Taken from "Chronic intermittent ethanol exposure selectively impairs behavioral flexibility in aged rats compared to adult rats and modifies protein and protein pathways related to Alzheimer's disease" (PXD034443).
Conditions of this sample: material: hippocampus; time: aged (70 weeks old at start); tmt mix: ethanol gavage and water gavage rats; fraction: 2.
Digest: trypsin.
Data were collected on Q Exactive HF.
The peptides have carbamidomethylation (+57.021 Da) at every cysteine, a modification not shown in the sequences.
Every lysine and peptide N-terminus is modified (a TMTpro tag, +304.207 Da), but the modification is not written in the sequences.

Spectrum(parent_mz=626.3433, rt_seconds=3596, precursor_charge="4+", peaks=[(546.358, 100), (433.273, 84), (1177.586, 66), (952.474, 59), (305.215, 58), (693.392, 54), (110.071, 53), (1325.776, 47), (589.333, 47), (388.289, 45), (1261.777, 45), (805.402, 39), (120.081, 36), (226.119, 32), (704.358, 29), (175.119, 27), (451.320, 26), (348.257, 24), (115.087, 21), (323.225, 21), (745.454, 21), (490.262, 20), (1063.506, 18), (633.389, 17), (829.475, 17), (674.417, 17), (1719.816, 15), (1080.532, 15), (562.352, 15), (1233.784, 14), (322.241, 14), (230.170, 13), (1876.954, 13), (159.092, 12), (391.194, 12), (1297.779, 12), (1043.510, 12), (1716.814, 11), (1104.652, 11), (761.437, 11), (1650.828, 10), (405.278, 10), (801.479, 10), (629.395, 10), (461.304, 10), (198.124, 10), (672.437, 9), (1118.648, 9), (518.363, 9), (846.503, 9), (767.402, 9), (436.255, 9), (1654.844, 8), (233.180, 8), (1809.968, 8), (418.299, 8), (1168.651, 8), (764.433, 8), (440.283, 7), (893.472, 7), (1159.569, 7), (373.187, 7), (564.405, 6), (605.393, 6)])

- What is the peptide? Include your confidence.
  1. QLM(+15.99)AEKPQFTDVVSER: almost certain

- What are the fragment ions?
  120.081 is immonium F; 175.119 is y1; 198.124 is int. PQ-28; 226.119 is int. PQ; 305.215 is tag ion; 373.187 is y3-18; 391.194 is y3; 405.278 is a1; 433.273 is b1; 490.262 is y4; 518.363 is a2; 546.358 is b2; 562.352 is int. EK; 589.333 is y5; 629.395 is b3-64; 633.389 is int. AEK; 693.392 is b3; 704.358 is y6; 764.433 is b4; 805.402 is y7; 829.475 is b5-64; 893.472 is b5; 952.474 is y8; 1063.506 is y9-17; 1080.532 is y9; 1159.569 is y10-18; 1177.586 is y10; 1261.777 is b6-64; 1297.779 is a6; 1325.776 is b6; 1809.968 is y13

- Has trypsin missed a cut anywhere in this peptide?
  Zero.

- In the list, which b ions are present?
  b1, b2, b3, b4, b5 and b6.

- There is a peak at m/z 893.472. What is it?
  m/z: 893.472 | Ion: b5 | Description: the first 5 residues (QLMAE), charge 1+